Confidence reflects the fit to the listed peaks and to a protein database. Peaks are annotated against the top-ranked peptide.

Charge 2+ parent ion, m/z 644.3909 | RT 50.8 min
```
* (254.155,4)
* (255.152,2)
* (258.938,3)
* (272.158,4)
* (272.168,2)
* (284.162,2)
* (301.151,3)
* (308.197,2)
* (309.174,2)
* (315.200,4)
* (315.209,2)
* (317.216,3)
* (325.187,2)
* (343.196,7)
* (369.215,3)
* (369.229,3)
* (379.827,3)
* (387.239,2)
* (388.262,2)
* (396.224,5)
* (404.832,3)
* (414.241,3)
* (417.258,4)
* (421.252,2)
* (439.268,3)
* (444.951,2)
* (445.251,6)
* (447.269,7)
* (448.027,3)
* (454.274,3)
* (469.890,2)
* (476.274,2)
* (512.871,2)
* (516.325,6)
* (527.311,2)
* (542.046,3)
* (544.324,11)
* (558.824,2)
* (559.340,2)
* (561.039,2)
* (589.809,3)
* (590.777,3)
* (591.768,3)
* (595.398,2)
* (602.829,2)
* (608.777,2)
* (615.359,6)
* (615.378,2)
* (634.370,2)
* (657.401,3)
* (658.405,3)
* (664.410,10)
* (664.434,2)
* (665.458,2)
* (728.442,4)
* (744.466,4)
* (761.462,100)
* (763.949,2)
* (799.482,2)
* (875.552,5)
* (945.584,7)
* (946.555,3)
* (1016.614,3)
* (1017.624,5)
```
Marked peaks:
317.216 y3
454.274 y4
664.410 y6
761.462 y7
945.584 y9
1016.614 y10
272.158 b3
343.196 b4
527.311 b6
325.187 b4-H2O
396.224 b5-H2O
315.200 a4
308.197 internal LPP
421.252 internal LHVA
445.251 internal PPLH
447.269 internal PLHV
544.324 internal PPLHV
615.359 internal PPLHVA
Assignment: ASLAALPPLHVAK
Match confidence: 0.99
Modified residues: none; Monoisotopic mass: 1286.7711 Da; Precursor mass error: -3.0 ppm; Share of listed intensity explained: 60%; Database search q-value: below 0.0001; Protein match: Dynactin subunit 1 (DCTN1, A0A3Q1LJA4); Protein positions: 1154-1166

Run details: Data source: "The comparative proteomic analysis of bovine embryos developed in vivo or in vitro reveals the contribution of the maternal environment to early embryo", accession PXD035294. Organism: Bos taurus. The sample: material: pool of 4 embryos; time: 4-6 cell stage. The digestion used trypsin. The spectra were recorded on timsTOF.